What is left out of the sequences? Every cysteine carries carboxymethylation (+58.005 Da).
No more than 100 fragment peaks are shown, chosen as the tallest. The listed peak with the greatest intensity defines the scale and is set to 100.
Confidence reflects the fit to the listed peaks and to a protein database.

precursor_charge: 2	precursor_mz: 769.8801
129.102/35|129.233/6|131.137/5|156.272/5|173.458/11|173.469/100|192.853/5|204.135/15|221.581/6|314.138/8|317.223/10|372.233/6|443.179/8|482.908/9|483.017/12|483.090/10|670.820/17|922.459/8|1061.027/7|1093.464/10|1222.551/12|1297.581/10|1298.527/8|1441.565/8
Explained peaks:
204.135: y2
317.223: y3
1297.581: y11
1222.551: b10
129.102: y1-H2O
Top candidate: KLENCNYAVELGK
Match confidence: medium
Alternatives: KIENCNYAVELGK (very low)
Neutral mass: 1537.746 Da

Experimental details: Taxonomy: Homo sapiens. Conditions of this sample: material: immortalized podocytes, streptavidin pulldown; treatment: BioID bait Rac1; genotype: wild type. The protease here was trypsin. Analysis was carried out on Orbitrap Fusion.